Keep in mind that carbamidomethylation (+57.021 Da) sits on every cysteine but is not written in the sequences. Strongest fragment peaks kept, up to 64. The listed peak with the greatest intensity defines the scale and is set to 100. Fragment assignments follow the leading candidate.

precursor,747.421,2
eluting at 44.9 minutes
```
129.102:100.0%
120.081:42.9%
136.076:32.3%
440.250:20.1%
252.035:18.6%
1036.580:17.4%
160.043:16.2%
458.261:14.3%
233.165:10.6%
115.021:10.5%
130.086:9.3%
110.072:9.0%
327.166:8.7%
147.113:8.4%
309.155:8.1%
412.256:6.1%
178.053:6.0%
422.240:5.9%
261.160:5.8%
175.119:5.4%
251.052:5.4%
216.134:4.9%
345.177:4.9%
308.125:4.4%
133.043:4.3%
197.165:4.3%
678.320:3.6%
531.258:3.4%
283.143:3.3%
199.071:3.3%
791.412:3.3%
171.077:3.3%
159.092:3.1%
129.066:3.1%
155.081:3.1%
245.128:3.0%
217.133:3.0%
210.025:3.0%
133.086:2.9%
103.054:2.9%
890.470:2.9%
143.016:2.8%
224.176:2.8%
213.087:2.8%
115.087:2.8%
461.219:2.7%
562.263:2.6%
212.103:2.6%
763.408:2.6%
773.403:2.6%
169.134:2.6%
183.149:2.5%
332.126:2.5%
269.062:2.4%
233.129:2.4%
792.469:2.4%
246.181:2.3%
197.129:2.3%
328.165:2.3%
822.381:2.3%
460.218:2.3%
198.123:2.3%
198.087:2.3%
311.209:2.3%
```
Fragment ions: 120.081 is imm(F), 129.102 is y1-18, 130.086 is y1-17, 147.113 is y1, 199.071 is b2-18, 246.181 is y2, 327.166 is b3-18, 345.177 is b3, 440.250 is b4-18, 458.261 is b4, 531.258 is internal-PFTGQ, 678.320 is internal-PFTGQF, 1036.580 is y9
Rank 1: ESKIPFTGQFLVK, probability 90%
Modified residues: none | Chemical formula: C71H112N16O19 | Share of listed intensity explained: 49% | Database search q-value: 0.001

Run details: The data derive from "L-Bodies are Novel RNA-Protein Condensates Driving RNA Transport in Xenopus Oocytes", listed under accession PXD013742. The sample is from Xenopus laevis. The study isolates L-bodies, RNA-protein condensates involved in RNA localization in Xenopus oocytes, and characterizes their proteome. Cross-linked stage II oocyte lysate was separated by size-exclusion chromatography, and void-volume fraction pools were immunoprecipitated with antibodies against an hnRNP protein or Staufen, or with control IgG, for LC-MS/MS. The sample: material: oocyte lysate, cross-linked, size-exclusion void-volume fractions; time: stage II oocyte. Digestion protease: trypsin. The instrument used was Q Exactive.